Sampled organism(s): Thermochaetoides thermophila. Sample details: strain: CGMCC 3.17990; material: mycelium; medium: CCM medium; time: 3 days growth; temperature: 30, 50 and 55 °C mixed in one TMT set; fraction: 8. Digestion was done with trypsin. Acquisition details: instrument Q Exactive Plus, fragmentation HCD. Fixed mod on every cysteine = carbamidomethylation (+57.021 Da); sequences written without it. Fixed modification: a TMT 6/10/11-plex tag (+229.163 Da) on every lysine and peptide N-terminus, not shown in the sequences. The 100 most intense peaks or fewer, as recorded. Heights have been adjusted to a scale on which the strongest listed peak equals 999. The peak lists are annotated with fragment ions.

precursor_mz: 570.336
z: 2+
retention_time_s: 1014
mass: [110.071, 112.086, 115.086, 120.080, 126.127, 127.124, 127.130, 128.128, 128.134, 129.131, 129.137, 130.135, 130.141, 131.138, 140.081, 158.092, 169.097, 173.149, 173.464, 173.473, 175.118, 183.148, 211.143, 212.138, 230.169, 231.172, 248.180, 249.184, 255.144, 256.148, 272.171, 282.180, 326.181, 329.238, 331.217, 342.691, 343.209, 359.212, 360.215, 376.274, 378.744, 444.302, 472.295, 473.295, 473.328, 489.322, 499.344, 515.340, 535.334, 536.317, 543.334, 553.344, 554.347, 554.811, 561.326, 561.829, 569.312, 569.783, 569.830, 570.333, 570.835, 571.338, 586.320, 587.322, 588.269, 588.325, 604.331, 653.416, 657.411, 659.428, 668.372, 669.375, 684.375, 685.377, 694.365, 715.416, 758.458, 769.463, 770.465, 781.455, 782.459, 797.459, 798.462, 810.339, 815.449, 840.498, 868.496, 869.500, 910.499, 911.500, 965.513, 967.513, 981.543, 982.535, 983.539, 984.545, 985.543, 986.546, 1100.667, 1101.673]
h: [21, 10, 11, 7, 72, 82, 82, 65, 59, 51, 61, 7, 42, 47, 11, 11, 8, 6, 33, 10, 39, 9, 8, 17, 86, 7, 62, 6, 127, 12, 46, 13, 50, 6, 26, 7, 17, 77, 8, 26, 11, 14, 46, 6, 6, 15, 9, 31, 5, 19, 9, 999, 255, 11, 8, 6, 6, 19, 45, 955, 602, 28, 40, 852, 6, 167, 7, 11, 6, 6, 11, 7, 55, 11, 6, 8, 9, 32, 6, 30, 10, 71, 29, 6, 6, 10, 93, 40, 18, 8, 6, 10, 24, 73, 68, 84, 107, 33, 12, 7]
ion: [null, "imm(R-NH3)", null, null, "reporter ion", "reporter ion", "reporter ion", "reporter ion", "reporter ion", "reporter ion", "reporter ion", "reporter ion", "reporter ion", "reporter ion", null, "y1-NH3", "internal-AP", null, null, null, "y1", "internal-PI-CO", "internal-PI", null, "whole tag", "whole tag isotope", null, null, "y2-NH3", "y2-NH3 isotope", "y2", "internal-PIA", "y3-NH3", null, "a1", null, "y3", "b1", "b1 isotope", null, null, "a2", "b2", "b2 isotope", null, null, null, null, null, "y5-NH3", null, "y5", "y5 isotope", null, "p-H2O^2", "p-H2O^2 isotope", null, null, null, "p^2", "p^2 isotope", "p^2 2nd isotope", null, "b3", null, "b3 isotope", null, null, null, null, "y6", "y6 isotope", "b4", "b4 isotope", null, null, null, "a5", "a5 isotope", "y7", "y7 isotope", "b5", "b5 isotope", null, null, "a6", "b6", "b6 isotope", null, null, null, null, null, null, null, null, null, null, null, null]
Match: EIDPIAPR
Confidence: 99%
Elemental formula: C48[13C]4H87N12[15N]O15
Bonds covered: 7 of 7
Organism: Chaetomium thermophilum
Measured neutral mass: 1138.657 Da
Stretches of unproven order: none